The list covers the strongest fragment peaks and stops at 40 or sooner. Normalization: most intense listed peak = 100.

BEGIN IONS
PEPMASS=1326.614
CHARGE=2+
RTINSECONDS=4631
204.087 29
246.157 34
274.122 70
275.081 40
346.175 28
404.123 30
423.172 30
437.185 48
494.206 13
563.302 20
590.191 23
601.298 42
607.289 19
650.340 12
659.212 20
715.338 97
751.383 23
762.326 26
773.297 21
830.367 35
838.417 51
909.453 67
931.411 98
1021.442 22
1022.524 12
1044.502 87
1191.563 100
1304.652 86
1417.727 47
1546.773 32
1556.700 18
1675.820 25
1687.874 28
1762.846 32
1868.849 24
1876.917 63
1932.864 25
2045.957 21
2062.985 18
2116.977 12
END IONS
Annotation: y5 = 563.302 | y6 +S = 650.340 | y7 +T = 751.383 | y8 +S = 838.417 | y9 +A = 909.453 | y10 +I = 1022.524 | y17 = 1932.864 | y18 +L = 2045.957 | y19 +A = 2116.977 | b2 +LC(+57.02) = 274.122 | b3 +Y = 437.185 | b5 +VA = 607.289 | y17-CH4SO = 1868.849 | int C(+57.02)YV = 423.172 | int C(+57.02)YVA = 494.206
Rank 1: LC(+57.02)YVALDFDQ(+0.98)EM(+15.99)QIASTSSSLEK [unlikely, 35%]; alternatively LC(+57.02)YVALDFDQEM(+15.99)Q(+0.98)IASTSSSLEK [unlikely, 30%]; alternatively LC(+57.02)YVALDFDQEM(+15.99)QIASTSSSLEK as its M+1 isotope [unlikely, 30%]
Source protein: Actin (DPMN_090930, A0A9D4KZI6); Location: 217-239; Protein's organism: Dreissena polymorpha

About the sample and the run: The sample derives from Dreissena polymorpha. Proteins were cut into peptides with trypsin. MS/MS acquired on Q Exactive.